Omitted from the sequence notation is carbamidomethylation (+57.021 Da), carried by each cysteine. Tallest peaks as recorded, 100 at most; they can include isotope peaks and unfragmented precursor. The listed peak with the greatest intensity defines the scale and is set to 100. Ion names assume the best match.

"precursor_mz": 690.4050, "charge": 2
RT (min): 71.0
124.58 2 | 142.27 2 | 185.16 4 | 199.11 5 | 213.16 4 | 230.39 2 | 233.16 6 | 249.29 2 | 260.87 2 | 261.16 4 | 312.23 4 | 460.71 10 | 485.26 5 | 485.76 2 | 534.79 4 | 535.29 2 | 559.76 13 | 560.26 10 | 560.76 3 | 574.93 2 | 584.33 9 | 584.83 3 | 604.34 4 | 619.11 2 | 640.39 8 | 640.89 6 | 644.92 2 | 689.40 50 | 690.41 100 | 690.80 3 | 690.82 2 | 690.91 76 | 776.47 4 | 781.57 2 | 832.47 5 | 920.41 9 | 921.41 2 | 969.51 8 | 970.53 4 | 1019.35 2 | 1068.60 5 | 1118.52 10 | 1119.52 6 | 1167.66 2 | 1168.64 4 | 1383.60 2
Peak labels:
y5	604.34
y7	969.51
y7(2+)	485.26
y8	1068.60
y8(2+)	534.79
y9	1167.66
y9(2+)	584.33
b2	213.16
b3	312.23
b6	776.47
a2	185.16
prec(2+)	690.41
y7(2+)+i	485.76
y8(2+)+i	535.29
y9(2+)+i	584.83
prec(2+)+i	690.91
Hits:
1) VIVVHK(+100.02)STIQR (0.99)
Modifications: succinylation on K6
Chemical formula: C61H106N18O18
Theoretical neutral mass: 1378.7932 Da
Share of listed intensity explained: 57%
Protein: Isocitrate dehydrogenase [NAD] subunit 2, mitochondrial (IDH2, P28241)

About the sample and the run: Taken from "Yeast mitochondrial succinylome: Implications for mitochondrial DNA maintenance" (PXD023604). The biological material was derived from Saccharomyces cerevisiae. The sample: material: mitochondria (mitoplasts); genotype: wild type; extract: anti-succinyllysine enrichment. Proteins were digested with trypsin. Run on LTQ Orbitrap Elite, fragmented with HCD.